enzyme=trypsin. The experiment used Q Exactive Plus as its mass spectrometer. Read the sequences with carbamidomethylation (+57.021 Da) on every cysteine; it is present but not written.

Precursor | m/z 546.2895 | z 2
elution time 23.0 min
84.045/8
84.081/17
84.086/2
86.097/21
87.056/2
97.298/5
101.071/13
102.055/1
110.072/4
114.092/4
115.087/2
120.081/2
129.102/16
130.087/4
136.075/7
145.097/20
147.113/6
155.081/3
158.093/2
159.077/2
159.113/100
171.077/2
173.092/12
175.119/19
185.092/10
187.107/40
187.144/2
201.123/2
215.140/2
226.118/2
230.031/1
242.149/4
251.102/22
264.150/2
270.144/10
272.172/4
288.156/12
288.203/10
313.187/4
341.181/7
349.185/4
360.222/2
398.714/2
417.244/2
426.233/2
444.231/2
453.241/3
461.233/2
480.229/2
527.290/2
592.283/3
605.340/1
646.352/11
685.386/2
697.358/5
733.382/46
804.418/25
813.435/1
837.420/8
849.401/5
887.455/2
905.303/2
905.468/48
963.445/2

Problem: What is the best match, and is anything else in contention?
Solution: SVTASTQELR
Posterior probability: 99%

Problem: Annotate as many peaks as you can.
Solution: {"159.113": "a_2", "905.468": "y_8", "733.382": "y_6", "187.107": "b_2", "804.418": "y_7", "86.097": "imm(L/I)", "145.097": "int. TA-CO", "175.119": "y_1", "101.071": "imm(Q)", "173.092": "int. TA", "288.156": "b_3", "646.352": "y_5", "288.203": "y_2", "270.144": "b_3-H2O", "84.045": "imm(E-H2O)", "341.181": "b_4-H2O", "453.241": "y_8 2+", "155.081": "int. TA-H2O", "887.455": "y_8-H2O", "527.290": "y_4-H2O", "444.231": "y_8-H2O 2+", "159.077": "int. AS", "417.244": "y_3", "158.093": "y_1-NH3", "201.123": "int. VT", "102.055": "imm(E)"}

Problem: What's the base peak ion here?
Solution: The ion observed at m/z 159.113 is a_2. It represents the first 2 residues (SV), charge 1+, minus CO.